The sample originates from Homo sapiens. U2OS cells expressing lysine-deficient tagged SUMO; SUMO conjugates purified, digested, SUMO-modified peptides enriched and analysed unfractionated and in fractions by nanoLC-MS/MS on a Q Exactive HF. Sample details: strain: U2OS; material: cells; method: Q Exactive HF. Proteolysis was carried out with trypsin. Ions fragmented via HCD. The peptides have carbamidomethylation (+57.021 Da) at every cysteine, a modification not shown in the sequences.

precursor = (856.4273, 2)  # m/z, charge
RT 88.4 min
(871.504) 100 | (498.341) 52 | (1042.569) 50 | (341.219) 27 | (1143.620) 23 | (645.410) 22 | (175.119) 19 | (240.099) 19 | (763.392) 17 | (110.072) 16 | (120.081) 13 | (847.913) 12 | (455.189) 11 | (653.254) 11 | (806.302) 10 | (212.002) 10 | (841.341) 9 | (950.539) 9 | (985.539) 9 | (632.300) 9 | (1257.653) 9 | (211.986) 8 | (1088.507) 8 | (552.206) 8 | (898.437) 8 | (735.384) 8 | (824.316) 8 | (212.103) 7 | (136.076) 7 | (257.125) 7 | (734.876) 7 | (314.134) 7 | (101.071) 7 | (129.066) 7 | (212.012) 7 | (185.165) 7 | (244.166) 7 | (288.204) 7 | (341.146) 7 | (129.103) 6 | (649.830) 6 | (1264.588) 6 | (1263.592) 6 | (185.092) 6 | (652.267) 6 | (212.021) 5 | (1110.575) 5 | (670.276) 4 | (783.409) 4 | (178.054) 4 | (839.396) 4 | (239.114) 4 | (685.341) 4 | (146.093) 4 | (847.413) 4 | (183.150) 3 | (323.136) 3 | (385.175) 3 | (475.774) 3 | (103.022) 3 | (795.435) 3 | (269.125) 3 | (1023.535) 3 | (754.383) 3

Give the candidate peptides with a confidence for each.
#1 ADGPNNTGNPEFPILR - confident

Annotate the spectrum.
* 120.081 = F immonium
* 175.119 = y1
* 212.103 = int(PN)
* 269.125 = int(GPN)
* 288.204 = y2
* 323.136 = b4-H2O
* 341.146 = b4
* 455.189 = b5
* 498.341 = y4
* 552.206 = b6-NH3
* 645.410 = y5
* 652.267 = b7-H2O
* 653.254 = b7-NH3
* 670.276 = b7
* 734.876 = y13++
* 735.384 = y13++ iso1
* 754.383 = y14-H2O++
* 763.392 = y14++
* 824.316 = b9-NH3
* 841.341 = b9
* 847.413 = precursor-H2O++
* 847.913 = precursor-NH3++
* 871.504 = y7
* 985.539 = y8
* 1042.569 = y9
* 1143.620 = y10
* 1257.653 = y11